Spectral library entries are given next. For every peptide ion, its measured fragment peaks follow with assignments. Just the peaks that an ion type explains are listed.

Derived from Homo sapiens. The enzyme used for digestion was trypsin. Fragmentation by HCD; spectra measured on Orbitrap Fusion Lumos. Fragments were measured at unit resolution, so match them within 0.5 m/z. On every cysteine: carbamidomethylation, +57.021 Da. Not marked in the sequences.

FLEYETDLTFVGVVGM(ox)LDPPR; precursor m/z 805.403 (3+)
175.2 8 y1
233.2 20 a2
261.1 13 b2
369.2 100 y3
370.2 19 y3 13C
390.1 6 b3
484.3 10 y4
597.2 9 y5
621.3 7 b10-H2O^2+
654.2 16 a5
664.2 17 b5-H2O
801.3 48 y7
802.3 18 y7 13C
836.4 13 b15^2+
900.4 20 y8
901.5 10 y8 13C
922.5 8 y17-H2O^2+
999.4 8 y9
1011.6 8 b8
1056.5 24 y10
1057.4 17 y10 13C
1094.4 13 b9-H2O
1112.5 14 b9
1113.5 6 b9 13C
1155.5 8 y11
1415.7 7 b12
Conf.: very high

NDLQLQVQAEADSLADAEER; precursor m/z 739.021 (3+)
175.1 25 y1
230.1 35 b2
304.2 20 y2
343.1 35 b3
471.2 28 b4
504.3 49 y4
505.3 17 y4 13C
556.3 42 a5
584.2 23 b5
619.2 43 y5
620.2 15 y5 13C
690.3 100 y6
691.2 33 y6 13C
695.3 13 b6-NH3
712.4 21 b6
803.4 20 y7
811.4 24 b7
816.5 12 y15^2+
890.3 35 y8
891.4 23 y8 13C
956.3 12 b18^2+
1005.4 40 y9
1006.4 30 y9 13C
1010.5 13 b9
1076.4 31 y10
1205.5 18 y11
1206.4 16 y11 13C
1276.5 24 y12
1277.5 12 y12 13C
Conf.: very high